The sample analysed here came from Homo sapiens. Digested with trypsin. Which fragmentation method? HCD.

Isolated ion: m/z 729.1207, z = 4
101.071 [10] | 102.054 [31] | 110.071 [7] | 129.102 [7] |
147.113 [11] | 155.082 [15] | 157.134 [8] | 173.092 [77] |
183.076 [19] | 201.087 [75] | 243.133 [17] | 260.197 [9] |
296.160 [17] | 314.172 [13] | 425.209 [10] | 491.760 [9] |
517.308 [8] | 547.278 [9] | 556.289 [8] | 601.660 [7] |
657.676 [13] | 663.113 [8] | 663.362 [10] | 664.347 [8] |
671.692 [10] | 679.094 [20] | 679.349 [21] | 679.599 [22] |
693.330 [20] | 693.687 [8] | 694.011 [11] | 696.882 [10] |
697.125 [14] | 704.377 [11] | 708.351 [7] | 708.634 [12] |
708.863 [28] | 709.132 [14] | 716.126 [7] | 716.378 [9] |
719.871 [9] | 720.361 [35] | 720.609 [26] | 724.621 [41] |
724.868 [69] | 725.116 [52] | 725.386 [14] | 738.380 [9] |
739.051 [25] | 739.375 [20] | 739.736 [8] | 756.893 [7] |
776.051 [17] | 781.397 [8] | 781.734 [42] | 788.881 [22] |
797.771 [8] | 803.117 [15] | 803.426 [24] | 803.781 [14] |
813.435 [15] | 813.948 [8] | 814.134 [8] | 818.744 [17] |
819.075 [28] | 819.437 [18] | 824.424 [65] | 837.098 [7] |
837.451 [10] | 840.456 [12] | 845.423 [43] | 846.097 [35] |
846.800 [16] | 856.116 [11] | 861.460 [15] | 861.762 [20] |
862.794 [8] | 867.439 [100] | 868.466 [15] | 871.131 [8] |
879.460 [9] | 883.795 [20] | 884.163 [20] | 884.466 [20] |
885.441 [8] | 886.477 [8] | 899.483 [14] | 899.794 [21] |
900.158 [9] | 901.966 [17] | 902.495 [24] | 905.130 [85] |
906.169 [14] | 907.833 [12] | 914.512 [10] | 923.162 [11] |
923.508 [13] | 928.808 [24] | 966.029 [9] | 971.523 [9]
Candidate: EALEQQRQQLLTERQNFHM(+15.99)EQLK (very high, 99%)
Mods: oxidation on M19
Theoretical neutral mass: 2912.4563 Da
Explained intensity: 48%
Backbone bonds with an ion: 11 of 22
Precursor neutral mass: 2912.454 Da
Annotated peaks:
- Q immonium, 101.07
- a1, 102.05
- H immonium, 110.07
- y1-H2O, 129.10
- y1, 147.11
- a2, 173.09
- b2-H2O, 183.08
- b2, 201.09
- internal-LE, 243.13
- y2, 260.20
- b3-H2O, 296.16
- b3, 314.17
- b4-H2O, 425.21
- b9-H2O²⁺, 547.28
- precursor-H2O⁴⁺, 724.62
- precursor-NH3⁴⁺, 724.87
- precursor-NH3⁴⁺ iso1, 725.12
- y17³⁺, 739.05
- y18³⁺, 781.73
- y12²⁺, 788.88
- y19³⁺, 824.42
- y13²⁺, 845.42
- y20³⁺, 867.44
- y7-CH4SO, 884.47
- b21³⁺, 885.44
- y14²⁺, 901.97
- y21³⁺, 905.13
- y22³⁺, 928.81